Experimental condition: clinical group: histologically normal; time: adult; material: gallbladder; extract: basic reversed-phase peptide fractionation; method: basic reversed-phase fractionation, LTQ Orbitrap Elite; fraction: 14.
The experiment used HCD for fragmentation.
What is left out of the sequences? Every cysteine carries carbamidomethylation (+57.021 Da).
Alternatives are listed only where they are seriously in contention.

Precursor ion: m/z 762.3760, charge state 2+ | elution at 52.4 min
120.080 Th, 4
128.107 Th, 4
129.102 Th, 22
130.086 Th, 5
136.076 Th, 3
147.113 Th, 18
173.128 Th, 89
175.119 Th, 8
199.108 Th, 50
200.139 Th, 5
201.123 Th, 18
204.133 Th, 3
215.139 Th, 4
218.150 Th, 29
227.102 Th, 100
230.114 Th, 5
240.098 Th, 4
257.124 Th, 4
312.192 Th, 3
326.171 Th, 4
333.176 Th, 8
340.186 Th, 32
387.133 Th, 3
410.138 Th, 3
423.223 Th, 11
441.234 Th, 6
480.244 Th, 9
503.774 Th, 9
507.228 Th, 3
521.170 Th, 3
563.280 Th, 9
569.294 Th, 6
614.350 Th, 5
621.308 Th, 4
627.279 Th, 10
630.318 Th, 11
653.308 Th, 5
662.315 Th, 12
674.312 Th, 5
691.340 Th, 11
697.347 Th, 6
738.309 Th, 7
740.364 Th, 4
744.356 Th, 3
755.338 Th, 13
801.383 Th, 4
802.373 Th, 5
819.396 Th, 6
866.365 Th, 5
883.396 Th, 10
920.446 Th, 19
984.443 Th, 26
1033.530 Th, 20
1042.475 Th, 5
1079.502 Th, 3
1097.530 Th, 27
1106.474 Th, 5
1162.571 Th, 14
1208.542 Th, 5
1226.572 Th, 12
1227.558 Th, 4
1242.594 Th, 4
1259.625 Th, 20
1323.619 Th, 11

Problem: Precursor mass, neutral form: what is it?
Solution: From (m/z − 1.00728) × 2 we get 1522.737 Da.

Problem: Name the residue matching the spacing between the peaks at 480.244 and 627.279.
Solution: Observed difference: 147.035. Matching residue: methionine (M) with oxidation. Residue mass: 147.035.

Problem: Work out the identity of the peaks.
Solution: immonium F = 120.080; y1-H2O = 129.102; y1-NH3 = 130.086; y1 = 147.113; a2 = 173.128; internal PE-CO = 199.108; y2-H2O = 200.139; b2 = 201.123; internal LT = 215.139; y2 = 218.150; internal PE = 227.102; internal TQ = 230.114; internal QQ = 257.124; internal VPE = 326.171; y3 = 333.176; internal PEL = 340.186; internal M[+15.9949]FD = 410.138; internal PELT = 441.234; y4 = 480.244; y5-CH4SO = 563.280; internal PELTQ = 569.294; y5 = 627.279; y11-CH4SO++ = 630.318; y11-H2O++ = 653.308; y11++ = 662.315; y6-CH4SO = 691.340; internal PELTQQ = 697.347; y6-NH3 = 738.309; y6 = 755.338; y7-CH4SO = 819.396; y7-NH3 = 866.365; y7 = 883.396; y8-CH4SO = 920.446; y8 = 984.443; y9-CH4SO = 1033.530; y9 = 1097.530; y10-CH4SO = 1162.571; y10 = 1226.572; b11-CH4SO = 1242.594; y11-CH4SO = 1259.625; y11 = 1323.619

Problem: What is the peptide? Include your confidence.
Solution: TVPELTQQM[+15.9949]FDAK - 99%